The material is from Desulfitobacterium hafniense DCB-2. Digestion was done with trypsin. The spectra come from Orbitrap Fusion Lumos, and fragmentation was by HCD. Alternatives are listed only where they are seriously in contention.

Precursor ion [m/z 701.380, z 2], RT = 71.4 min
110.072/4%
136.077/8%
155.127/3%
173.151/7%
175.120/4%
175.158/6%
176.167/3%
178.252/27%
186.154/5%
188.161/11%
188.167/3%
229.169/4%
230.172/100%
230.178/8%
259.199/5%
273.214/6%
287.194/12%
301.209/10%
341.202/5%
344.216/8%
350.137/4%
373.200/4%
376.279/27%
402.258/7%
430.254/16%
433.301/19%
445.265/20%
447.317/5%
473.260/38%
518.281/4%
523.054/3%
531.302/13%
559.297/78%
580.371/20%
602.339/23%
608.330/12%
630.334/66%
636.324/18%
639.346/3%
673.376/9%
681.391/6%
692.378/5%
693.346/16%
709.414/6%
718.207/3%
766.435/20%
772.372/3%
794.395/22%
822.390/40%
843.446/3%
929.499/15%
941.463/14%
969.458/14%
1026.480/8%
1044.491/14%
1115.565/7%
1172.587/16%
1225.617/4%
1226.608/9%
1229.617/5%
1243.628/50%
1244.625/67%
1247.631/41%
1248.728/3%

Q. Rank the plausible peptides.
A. (+229.16)-GGEYGEFGK(+229.16) (confidence 99%)

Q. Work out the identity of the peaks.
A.
* 376.279 = y1
* 433.301 = y2
* 580.371 = y3
* 709.414 = y4
* 766.435 = y5
* 929.499 = y6
* 1115.565 = y8
* 287.194 = b1
* 344.216 = b2
* 473.260 = b3
* 636.324 = b4
* 693.346 = b5
* 822.390 = b6
* 969.458 = b7
* 1026.480 = b8
* 259.199 = a1
* 445.265 = a3
* 608.330 = a4
* 794.395 = a6
* 941.463 = a7
* 692.378 = p-H2O²⁺
* 350.137 = internal GEY
* 136.077 = imm Y
* 230.172 = intact tag

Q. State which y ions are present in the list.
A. y1, y2, y3, y4, y5, y6 and y8.

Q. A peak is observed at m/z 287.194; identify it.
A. You are looking at b1 at m/z 287.194, which corresponds to the first residue (G), charge 1+.